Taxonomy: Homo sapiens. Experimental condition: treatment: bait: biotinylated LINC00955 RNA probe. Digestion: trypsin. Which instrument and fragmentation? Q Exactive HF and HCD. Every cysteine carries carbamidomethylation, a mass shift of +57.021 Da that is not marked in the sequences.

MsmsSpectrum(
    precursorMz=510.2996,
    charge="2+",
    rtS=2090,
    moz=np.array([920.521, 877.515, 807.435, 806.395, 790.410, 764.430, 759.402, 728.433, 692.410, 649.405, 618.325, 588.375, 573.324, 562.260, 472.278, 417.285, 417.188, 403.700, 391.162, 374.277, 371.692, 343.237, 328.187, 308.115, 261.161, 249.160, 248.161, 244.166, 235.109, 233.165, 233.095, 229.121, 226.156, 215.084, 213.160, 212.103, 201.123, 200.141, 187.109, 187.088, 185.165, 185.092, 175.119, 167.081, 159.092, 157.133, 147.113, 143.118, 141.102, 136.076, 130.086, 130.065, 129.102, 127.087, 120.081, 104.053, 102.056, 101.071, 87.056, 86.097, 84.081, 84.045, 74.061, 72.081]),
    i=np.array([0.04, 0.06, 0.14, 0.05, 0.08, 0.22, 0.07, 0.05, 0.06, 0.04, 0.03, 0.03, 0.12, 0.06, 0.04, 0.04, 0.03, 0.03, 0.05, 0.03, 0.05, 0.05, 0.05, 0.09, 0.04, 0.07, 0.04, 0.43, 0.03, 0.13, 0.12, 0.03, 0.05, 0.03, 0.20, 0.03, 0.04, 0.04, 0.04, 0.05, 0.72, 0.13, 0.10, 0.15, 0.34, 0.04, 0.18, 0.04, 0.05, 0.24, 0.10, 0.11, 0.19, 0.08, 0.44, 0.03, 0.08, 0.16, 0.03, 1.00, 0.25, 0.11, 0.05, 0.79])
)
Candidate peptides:
1. VLDFQK[+43.0058]VK, medium
Peak annotations: immonium V 72.081 | immonium Q-NH3 84.045 | immonium K-NH3 84.081 | immonium L/I 86.097 | immonium Q 101.071 | immonium F 120.081 | y1-H2O 129.102 | y1-NH3 130.086 | y1 147.113 | a2 185.165 | b2 213.160 | b3 328.187 | int(DFQ) 391.162 | y3 417.285 | int(DFQK[+43.0058]) 562.260 | y5 692.410 | y6-NH3 790.410 | y6 807.435 | y7 920.521